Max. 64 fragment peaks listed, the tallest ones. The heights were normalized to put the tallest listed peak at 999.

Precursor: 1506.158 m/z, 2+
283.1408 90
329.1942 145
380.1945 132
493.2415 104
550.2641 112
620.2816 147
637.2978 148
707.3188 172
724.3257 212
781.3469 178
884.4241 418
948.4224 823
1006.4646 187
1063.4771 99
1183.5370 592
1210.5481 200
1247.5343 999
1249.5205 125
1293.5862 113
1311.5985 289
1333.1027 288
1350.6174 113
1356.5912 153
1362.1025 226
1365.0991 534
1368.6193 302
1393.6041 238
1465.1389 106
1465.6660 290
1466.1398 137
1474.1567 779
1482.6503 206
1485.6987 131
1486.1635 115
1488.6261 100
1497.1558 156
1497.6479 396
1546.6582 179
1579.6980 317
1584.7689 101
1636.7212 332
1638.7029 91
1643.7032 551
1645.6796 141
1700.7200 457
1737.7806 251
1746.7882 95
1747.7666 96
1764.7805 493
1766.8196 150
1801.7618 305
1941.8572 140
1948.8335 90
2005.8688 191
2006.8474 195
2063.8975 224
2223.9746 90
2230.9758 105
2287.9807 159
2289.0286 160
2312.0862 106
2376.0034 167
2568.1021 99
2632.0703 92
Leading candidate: GPP(ox)GPAGSSGPQGFTGPP(ox)GEP(ox)GEAGASGP(ox)M(ox)GP(ox)R (prob. 35%)
Fragment annotation: internal GPQ (283.1408) | b(6) (493.2415) | b(7) (550.2641) | b(8) (637.2978) | b(9) (724.3257) | b(10) (781.3469) | y(10)-CH4SO (884.4241) | y(10) (948.4224) | b(12) (1006.4646) | b(13) (1063.4771) | y(13)-CH4SO (1183.5370) | b(14) (1210.5481) | y(13) (1247.5343) | b(15)-H2O (1293.5862) | b(15) (1311.5985) | b(16)-H2O (1350.6174) | b(16) (1368.6193) | b(17) (1465.6660) | p-CH4SO^2 (1474.1567) | y(16)-CH4SO (1482.6503) | p-H2O^2 (1497.1558) | p-NH3^2 (1497.6479) | y(16) (1546.6582) | y(17)-CH4SO (1579.6980) | y(18)-CH4SO (1636.7212) | y(17) (1643.7032) | y(18) (1700.7200) | y(19)-CH4SO (1737.7806) | b(20)-H2O (1746.7882) | b(20)-NH3 (1747.7666) | b(20) (1764.7805) | y(19) (1801.7618) | y(21)-CH4SO (1941.8572) | y(20) (1948.8335) | y(21) (2005.8688) | b(23) (2063.8975) | y(23) (2230.9758) | y(24) (2287.9807)

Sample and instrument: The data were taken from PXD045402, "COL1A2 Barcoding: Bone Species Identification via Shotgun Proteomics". Recorded for this sample: material: bone; organism: Xiphias gladius (swordfish); extract: EDTA-decalcified, heat-gelatinized collagen, trypsin digest. The sample was digested using trypsin. Precursors were fragmented using HCD; instrument: Q Exactive.